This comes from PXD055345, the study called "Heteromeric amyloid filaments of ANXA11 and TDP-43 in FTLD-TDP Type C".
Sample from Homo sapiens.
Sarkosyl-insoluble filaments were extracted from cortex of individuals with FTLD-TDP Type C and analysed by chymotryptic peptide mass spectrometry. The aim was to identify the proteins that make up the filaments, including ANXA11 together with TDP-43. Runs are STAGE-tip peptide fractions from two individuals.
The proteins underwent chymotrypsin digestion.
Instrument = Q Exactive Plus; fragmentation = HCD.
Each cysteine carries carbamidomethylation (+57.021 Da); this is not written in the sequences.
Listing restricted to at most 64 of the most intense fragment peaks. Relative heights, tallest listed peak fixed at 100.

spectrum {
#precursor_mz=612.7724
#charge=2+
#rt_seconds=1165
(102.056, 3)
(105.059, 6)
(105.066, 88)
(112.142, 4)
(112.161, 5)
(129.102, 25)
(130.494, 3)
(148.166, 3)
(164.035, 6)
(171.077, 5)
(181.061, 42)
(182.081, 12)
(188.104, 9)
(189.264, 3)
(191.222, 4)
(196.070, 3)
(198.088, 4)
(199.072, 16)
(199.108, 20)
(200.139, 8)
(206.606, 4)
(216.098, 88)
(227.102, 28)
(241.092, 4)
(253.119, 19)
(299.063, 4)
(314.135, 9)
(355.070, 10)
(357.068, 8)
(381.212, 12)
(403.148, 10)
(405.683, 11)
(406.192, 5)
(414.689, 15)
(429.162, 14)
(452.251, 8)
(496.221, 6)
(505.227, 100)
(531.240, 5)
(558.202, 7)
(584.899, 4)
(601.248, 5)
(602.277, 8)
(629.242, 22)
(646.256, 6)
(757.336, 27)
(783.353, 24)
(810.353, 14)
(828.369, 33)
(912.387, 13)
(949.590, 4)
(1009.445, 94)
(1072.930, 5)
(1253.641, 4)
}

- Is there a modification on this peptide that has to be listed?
  The answer is no.

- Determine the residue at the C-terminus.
  Tyrosine (Y)

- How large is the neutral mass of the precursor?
  1223.530 Da, which is the difference m/z − 1.00728 multiplied by 2.

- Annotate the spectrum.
  102.056: imm E
182.081: y1
188.104: a2
198.088: b2-H2O
199.072: b2-NH3
199.108: internal PE-CO
200.139: internal AK
216.098: b2
227.102: internal PE
253.119: y2
314.135: internal PES
381.212: y3
403.148: internal SDEA
429.162: internal PESD
452.251: y4
496.221: y9-H2O^2+
505.227: y9^2+
558.202: internal PESDE
629.242: internal PESDEA
783.353: y7
912.387: y8
1009.445: y9

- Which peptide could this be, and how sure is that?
  SQPESDEAKAY, probability 99%

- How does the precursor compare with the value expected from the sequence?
  Expected m/z 612.7726; deviation -0.3 ppm.

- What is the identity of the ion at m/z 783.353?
  For m/z 783.353, the assignment is y7: the last 7 residues (SDEAKAY), charge 1+.

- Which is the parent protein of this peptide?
  Iron-sulfur cluster transfer protein NUBPL (NUBPL, Q8TB37), residues 293 to 303.